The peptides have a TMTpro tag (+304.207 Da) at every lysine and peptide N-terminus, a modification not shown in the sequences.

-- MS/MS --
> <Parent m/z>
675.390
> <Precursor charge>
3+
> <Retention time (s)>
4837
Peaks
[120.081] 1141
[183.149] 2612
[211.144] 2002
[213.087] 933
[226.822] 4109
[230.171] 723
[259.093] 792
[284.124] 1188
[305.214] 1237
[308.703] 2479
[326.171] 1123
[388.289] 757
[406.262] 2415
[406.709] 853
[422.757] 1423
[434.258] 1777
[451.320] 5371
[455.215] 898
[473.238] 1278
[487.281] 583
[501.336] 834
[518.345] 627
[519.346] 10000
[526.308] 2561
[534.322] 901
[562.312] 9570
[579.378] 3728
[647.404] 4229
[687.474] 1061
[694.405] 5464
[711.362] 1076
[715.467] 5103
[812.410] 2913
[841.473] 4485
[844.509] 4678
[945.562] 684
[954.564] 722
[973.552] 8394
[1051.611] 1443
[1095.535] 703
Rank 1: TLPVEEPLFDQK
Conf.: 0.99
PTMs: only the fixed ones
Formula: C81[13C]14H152N16[15N]4O27
Intensity explained: 66%
Backbone bonds with an ion: 10 of 11
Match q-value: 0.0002
From protein: 3-methylcrotonoyl-CoA carboxylase beta subunit (mccB, Q6MHG5)
Protein positions: 276-287
Fragment annotation:
  519.346 b2
  973.552 b6
  694.405 y3
  451.320 y1
  715.467 b4
  844.509 b5
  841.473 y4
  579.378 y2
  183.149 internal LP-CO
  526.308 y6^2
  406.262 b1
  211.144 internal LP
  1051.611 y6
  473.238 internal PLFD
  305.214 tag ion
  120.081 imm F
  326.171 internal PVE
  687.474 a4
  455.215 internal PVEE
  501.336 b2-H2O
  259.093 internal EE
  954.564 y5
  945.562 a6

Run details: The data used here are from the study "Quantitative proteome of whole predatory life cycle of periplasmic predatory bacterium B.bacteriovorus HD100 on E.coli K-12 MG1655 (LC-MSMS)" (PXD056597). Organism(s): Bdellovibrio bacteriovorus HD100. The sample: strain: HD100 and K-12 MG1655; material: cell pellet; genotype: wild type; medium: Ca/HEPES buffer. The peptides result from digestion with trypsin. Spectrometer: Orbitrap Fusion Lumos.